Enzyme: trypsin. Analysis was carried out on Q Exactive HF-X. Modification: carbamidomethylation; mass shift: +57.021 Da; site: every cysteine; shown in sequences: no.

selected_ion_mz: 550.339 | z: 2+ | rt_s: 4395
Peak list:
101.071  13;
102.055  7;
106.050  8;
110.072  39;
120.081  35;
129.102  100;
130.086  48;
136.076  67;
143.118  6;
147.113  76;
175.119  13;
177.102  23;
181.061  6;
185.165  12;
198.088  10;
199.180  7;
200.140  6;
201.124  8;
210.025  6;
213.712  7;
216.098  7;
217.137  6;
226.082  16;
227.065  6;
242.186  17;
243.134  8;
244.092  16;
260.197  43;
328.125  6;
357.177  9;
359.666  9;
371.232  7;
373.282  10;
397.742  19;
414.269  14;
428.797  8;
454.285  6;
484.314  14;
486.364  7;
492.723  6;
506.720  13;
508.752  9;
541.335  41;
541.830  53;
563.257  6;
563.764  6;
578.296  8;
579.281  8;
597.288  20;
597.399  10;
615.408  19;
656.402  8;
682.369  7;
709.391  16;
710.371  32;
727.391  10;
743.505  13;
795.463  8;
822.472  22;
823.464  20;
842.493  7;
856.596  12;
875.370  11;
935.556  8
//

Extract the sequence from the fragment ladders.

Precursor at m/z 550.339 and 2+, hence neutral mass 1098.663 Da.

In the y series, reading runs from the C-terminus and begins at water plus a proton (19.018):
y1 147.113: +128.095 = K
y2 260.197: +113.084 = L/I
y3 373.282: +113.085 = L/I
y4 486.364: +113.082 = L/I
y5 615.408: +129.044 = E
y6 743.505: +128.097 = K
Gap between the last y ion and the whole peptide (MH+): 356.17 = a gap (residues unknown)

b series, N-terminal residue first, counted from a proton (1.007):
b2 244.092: +243.085 = a gap consistent with D + Q, or E + N, or G + W
b3 357.177: +113.085 = L/I
b? 727.391: +370.214 = a gap (residues unknown)
Beyond the last b ion, up to the whole peptide (MH+, less water): 354.27 = a gap (residues unknown)

So far the sequence reads <243.085>LKELLLK, with masses in place of the unread parts. I and L are not distinguished.

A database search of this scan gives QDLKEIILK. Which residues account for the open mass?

243.085: QD, 243.086 by calculation
Calculated mass 1098.665 Da; observed 1098.663 Da.

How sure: 99%
Assignments:
147.113 y1+
260.197 y2+
373.282 y3+
486.364 y4+
615.408 y5+
743.505 y6+
428.797 y7++
244.092 b2+
357.177 b3+
727.391 b6+
129.102 y1-H2O+
130.086 y1-NH3+
242.186 y2-H2O+
597.399 y5-H2O+
226.082 b2-H2O+
227.065 b2-NH3+
597.288 b5-NH3+
709.391 b6-H2O+
710.371 b6-NH3+
822.472 b7-H2O+
823.464 b7-NH3+
935.556 b8-H2O+
101.071 a1+
216.098 a2+
541.335 prec-H2O++
541.830 prec-NH3++
243.134 EI internal
371.232 LKE internal
484.314 LKEI internal
102.055 imm(E)